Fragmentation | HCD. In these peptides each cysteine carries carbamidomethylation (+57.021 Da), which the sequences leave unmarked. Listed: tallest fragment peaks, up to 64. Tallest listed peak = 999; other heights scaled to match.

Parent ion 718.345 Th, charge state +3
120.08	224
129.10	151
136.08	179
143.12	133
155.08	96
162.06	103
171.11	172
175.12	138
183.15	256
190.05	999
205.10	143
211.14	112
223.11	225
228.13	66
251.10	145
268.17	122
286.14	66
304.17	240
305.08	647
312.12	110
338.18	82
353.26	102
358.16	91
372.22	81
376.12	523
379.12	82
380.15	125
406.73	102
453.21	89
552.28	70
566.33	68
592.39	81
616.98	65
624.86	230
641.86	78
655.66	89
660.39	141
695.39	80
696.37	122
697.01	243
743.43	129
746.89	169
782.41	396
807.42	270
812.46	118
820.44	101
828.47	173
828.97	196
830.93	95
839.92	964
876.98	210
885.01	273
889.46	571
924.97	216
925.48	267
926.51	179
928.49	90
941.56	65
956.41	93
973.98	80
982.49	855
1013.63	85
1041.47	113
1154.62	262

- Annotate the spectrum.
  y1 = 175.12, y9++ = 566.33, y11++ = 696.37, y12++ = 746.89, y13++ = 782.41, y14++ = 839.92, y15++ = 889.46, y16++ = 924.97, y16+++ = 616.98, y17++ = 982.49, b1 = 190.05, b2 = 305.08, b3 = 376.12, y17-NH3++ = 973.98, b3-CH4SO = 312.12, a1 = 162.06, parent-CH4SO+++ = 697.01, int AV-CO = 143.12, int AV = 171.11, int DAV = 286.14, y16++ M+1 = 925.48

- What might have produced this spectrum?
  [+42.0106]-M[+15.9949]DAVDATMEKLRAQCLSR
P(correct): 99%